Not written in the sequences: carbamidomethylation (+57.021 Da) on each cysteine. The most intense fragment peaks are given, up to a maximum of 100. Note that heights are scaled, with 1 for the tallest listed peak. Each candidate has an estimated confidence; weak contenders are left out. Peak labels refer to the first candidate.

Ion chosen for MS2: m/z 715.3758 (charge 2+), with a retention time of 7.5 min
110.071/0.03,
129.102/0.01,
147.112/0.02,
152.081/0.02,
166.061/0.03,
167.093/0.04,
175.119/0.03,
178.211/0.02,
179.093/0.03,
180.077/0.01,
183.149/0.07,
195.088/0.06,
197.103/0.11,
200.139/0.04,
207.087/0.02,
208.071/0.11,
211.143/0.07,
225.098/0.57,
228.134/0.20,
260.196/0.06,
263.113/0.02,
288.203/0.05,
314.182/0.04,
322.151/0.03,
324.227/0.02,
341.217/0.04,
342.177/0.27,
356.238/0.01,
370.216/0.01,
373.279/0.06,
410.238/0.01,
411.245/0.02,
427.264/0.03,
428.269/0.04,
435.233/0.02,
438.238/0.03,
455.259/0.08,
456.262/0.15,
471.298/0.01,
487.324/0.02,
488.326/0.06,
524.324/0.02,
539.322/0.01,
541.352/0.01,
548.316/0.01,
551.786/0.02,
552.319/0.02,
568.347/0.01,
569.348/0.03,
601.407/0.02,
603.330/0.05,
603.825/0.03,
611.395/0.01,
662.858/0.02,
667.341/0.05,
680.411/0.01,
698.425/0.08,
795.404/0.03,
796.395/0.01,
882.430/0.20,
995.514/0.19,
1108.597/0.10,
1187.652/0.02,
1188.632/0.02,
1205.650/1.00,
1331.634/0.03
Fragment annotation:
| m/z | ion |
|---|---|
| 175.119 | y1 +R |
| 288.203 | y2 +L |
| 667.341 | y5 +SYE |
| 795.404 | y6 +Q |
| 882.430 | y7 +S |
| 995.514 | y8 +L |
| 1108.597 | y9 +L |
| 1205.650 | y10 +P |
| 603.330 | y10++ |
| 225.098 | b2 +SH |
| 322.151 | b3 +P |
| 435.233 | b4 +L |
| 548.316 | b5 +L |
| 1187.652 | y10-H2O |
| 1188.632 | y10-NH3 |
| 662.858 | y11-H2O++ |
| 207.087 | b2-H2O |
| 197.103 | a2 |
| 183.149 | internal PL-CO |
| 211.143 | internal PL |
| 324.227 | internal PLL |
| 539.322 | internal PLLSQ |
| 110.071 | immonium H |
Candidate: SHPLLSQSYELR
Conf.: 0.99
Not ruled out: n/a
Molecular formula: C63H100N18O20 | Intensity explained: 60% | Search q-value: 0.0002 | Stretches of unproven order: S1-H2, S8-E10

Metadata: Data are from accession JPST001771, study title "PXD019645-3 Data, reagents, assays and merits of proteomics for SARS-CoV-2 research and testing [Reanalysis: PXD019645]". Recorded for this sample: material: cells. Proteins were digested with trypsin. Data were collected on Orbitrap Fusion Lumos.